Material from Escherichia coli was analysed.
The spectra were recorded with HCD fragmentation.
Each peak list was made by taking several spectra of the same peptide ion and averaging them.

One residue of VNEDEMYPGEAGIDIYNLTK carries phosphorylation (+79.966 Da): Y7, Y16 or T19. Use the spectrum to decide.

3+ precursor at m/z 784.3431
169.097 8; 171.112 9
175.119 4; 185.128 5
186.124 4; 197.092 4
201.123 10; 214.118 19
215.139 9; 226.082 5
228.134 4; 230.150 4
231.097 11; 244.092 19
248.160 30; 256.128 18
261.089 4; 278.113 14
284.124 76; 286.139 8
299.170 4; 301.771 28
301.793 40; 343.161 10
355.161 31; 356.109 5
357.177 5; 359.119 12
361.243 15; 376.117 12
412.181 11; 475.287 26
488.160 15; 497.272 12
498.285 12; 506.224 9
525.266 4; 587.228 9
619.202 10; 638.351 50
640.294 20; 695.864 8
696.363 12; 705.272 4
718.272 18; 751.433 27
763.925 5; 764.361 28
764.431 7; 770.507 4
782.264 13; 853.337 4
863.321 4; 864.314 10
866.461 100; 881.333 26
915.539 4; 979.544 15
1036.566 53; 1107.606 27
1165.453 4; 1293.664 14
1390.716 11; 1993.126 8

Assigned site Y7: VNEDEMY[Phospho]PGEAGIDIYNLTK. The ion evidence from y5 at 638.351, y7 at 866.461 and y9 at 1036.566 matches a modified Y7 and not a modification on Y16. It is Y7, and not T19, that fits y2 at 248.160, y7 at 866.461 and y9 at 1036.566.

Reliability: 0.99
Fragment ions: 866.461 y7, 284.124 internal PGE, 1036.566 y9, 638.351 y5, 355.161 internal PGEA, 248.160 y2, 751.433 y6, 1107.606 y10, 475.287 y4, 214.118 b2, 244.092 internal NE, 718.272 b6, 361.243 y3, 488.160 internal NEDE, 979.544 y8, 1293.664 y12, 278.113 internal YN, 696.363 y13++ M+1, 376.117 internal DEM, 359.119 internal NED, 412.181 internal PGEAG, 1390.716 y13, 343.161 b3, 171.112 internal GI, 587.228 b5, 506.224 internal DIYN, 215.139 internal LT, 286.139 internal GID, 695.864 y13++, 226.082 internal NE-H2O, 357.177 internal AGID, 197.092 b2-NH3, 228.134 internal NL, 230.150 y2-H2O, 186.124 a2, 525.266 internal PGEAGI, 261.089 internal EM